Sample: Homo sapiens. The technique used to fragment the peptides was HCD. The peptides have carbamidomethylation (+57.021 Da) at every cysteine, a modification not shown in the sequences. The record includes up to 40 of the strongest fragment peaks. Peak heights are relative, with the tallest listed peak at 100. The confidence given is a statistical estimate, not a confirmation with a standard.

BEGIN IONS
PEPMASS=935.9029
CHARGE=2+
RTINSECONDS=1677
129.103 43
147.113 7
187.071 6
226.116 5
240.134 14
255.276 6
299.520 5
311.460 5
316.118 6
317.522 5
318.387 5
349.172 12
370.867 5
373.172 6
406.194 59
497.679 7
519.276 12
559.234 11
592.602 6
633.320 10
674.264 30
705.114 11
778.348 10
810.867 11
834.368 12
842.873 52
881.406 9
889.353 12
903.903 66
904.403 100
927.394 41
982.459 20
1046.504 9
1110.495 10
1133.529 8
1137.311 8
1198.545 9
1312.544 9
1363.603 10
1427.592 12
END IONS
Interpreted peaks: 904.403 -> parent-CH4SO^2+ M+1, 903.903 -> parent-CH4SO^2+, 406.194 -> y4, 842.873 -> y16^2+, 129.103 -> y1-H2O, 927.394 -> parent-NH3^2+, 674.264 -> b6, 982.459 -> y9, 519.276 -> y5, 889.353 -> b9, 1427.592 -> y14, 349.172 -> y3, 834.368 -> y16-NH3^2+, 559.234 -> b5, 810.867 -> y16-CH4SO^2+, 778.348 -> y15^2+, 1110.495 -> y11, 633.320 -> y6, 1363.603 -> y14-CH4SO, 1046.504 -> y11-CH4SO, 881.406 -> y8, 147.113 -> y1, 373.172 -> internal DEK, 187.071 -> b2, 316.118 -> b3
ID: ADEKDDSGATTM(+15.99)NIGSDK [99%]
Elemental formula: C72H119N21O35S; Mass error: +0.8 ppm; Share of listed intensity explained: 84%; Protein: Coiled-coil domain-containing protein 43 (CCDC43, Q96MW1); Location: 145-162; Observed mass: 1869.791 Da; Order taken from the database: A1-D2, G8-A9, T11-M12, S16-D17